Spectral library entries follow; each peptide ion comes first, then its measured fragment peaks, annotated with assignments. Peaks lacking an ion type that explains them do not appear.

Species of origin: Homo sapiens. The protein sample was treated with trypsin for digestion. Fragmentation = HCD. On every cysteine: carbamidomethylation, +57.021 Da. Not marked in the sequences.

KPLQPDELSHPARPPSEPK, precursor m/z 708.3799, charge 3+
	110.071 35 "imm H"
	129.102 44 "y1-H2O"
	130.087 5 "y1-NH3"
	147.113 16 "y1"
	183.150 20 "internal PL-CO"
	187.108 7 "y3(2+)"
	197.104 6 "internal SH-CO"
	211.144 12 "internal PL"
	225.099 6 "internal SH"
	226.155 23 "b2"
	242.151 5 "internal LQ"
	243.135 5 "internal EL"
	244.166 71 "y2"
	321.229 20 "b3-H2O"
	325.199 8 "internal PAR"
	339.203 33 "internal PLQ"
	339.240 12 "b3"
	342.130 12 "internal PDE"
	411.189 7 "internal PPSE"
	450.271 15 "b4-NH3"
	455.216 6 "internal PDEL"
	467.302 6 "b4"
	489.772 15 "y9(2+)"
	558.304 7 "y10(2+)"
	654.348 18 "y6"
	658.361 7 "y12(2+)"
	665.683 6 "y18(3+)"
	679.306 11 "internal PDELSH"
	722.883 6 "y13(2+)"
	723.387 8 "y13(2+)+i"
	820.414 10 "y15-NH3(2+)"
	828.921 58 "y15(2+)"
	883.948 6 "y16-H2O(2+)"
	884.441 23 "y16-NH3(2+)"
	940.489 18 "b17(2+)"
	949.498 8 "y17(2+)"
	949.997 10 "y17(2+)+i"
	978.538 100 "y9"
	990.528 16 "b9-H2O"
	998.022 19 "y18(2+)"
	1008.538 17 "b9"
	1115.600 12 "y10"
	1656.831 10 "y15"
Probability: 99%

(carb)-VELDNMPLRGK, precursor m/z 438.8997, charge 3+
	102.055 7 "imm E"
	104.053 8 "imm M"
	115.087 80 "a1"
	129.102 14 "y1-H2O"
	130.086 6 "y1-NH3"
	143.081 33 "b1"
	147.113 8 "y1"
	201.123 16 "internal LD-CO"
	204.135 3 "y2"
	229.118 15 "internal LD"
	230.077 14 "internal DN"
	272.124 3 "b2"
	285.690 3 "y5(2+)"
	340.151 2 "internal ELD-H2O"
	343.160 13 "internal LDN"
	358.163 2 "internal ELD"
	360.234 6 "y3"
	408.233 7 "y7(2+)"
	457.230 7 "y8-NH3(2+)"
	465.747 8 "y8(2+)"
	472.202 2 "internal ELDN"
	473.319 6 "y4"
	498.284 2 "internal MPLR"
	522.286 17 "y9(2+)"
	570.372 100 "y5"
	577.803 10 "y10-H2O(2+)"
	578.301 11 "y10-NH3(2+)"
	586.810 14 "y10(2+)"
	701.412 11 "y6"
	815.455 16 "y7"
	913.448 3 "y8-NH3"
	930.484 24 "y8"
Probability: 99%

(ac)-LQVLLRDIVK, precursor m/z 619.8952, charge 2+
	101.070 9 "imm Q"
	128.107 100 "a1"
	129.102 17 "y1-H2O"
	130.086 25 "y1-NH3"
	147.113 68 "y1"
	246.181 32 "y2"
	256.165 22 "a2"
	266.149 15 "b2-H2O"
	284.160 83 "b2"
	341.219 3 "internal QVL"
	359.268 7 "y3"
	383.229 20 "b3"
	440.764 15 "b7(2+)"
	496.319 6 "b4"
	542.347 20 "y9(2+)"
	610.889 45 "p-H2O(2+)"
	611.389 48 "p-NH3(2+)"
	613.369 4 "y5-NH3"
	630.390 11 "y5"
	743.480 25 "y6"
	838.552 5 "y7-H2O"
	856.561 55 "y7"
	880.529 27 "b7"
	937.631 8 "y8-H2O"
	938.606 5 "y8-NH3"
	955.631 81 "y8"
	993.606 40 "b8"
	1064.687 13 "a9"
	1083.689 33 "y9"
	1092.677 42 "b9"
Probability: 99%